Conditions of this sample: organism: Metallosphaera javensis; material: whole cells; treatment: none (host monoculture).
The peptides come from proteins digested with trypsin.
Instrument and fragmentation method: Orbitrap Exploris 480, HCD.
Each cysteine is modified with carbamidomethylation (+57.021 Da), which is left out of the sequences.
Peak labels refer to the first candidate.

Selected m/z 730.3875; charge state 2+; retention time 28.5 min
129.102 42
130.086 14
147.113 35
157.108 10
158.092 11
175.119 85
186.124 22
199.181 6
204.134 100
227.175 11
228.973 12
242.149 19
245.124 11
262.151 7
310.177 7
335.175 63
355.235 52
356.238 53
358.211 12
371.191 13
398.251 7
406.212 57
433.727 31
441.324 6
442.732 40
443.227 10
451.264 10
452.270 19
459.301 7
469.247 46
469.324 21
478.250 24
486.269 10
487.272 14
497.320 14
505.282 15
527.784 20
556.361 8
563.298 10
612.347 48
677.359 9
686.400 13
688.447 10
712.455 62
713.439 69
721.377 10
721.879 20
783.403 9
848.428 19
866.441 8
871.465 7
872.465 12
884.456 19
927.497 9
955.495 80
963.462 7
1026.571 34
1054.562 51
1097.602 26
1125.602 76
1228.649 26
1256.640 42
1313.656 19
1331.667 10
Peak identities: 147.113 y1 +K, 204.134 y2 +G, 335.175 y3 +M, 406.212 y4 +A, 505.282 y5 +V, 677.359 y7 +TA, 848.428 y9 +GN, 963.462 y10 +D, 398.251 b3 +RIQ, 497.320 b4 +V, 612.347 b5 +D, 783.403 b7 +GN, 884.456 b8 +T, 442.732 b8²⁺, 955.495 b9 +A, 478.250 b9²⁺, 1054.562 b10 +V, 527.784 b10²⁺, 1125.602 b11 +A, 563.298 b11²⁺, 1256.640 b12 +M, 1313.656 b13 +G, 129.102 y1-H2O, 130.086 y1-NH3, 186.124 y2-H2O, 866.441 b8-H2O, 433.727 b8-H2O²⁺, 469.247 b9-H2O²⁺, 469.324 a4, 927.497 a9, 1026.571 a10, 1097.602 a11, 1228.649 a12, 721.377 p-H2O²⁺, 721.879 p-NH3²⁺, 242.149 internal-IQ
Peptide: RIQVDGNTAVAMGK - confident
Modifications: none | Error: -0.6 ppm | Intensity explained: 66% | Bond coverage: 10 of 13 | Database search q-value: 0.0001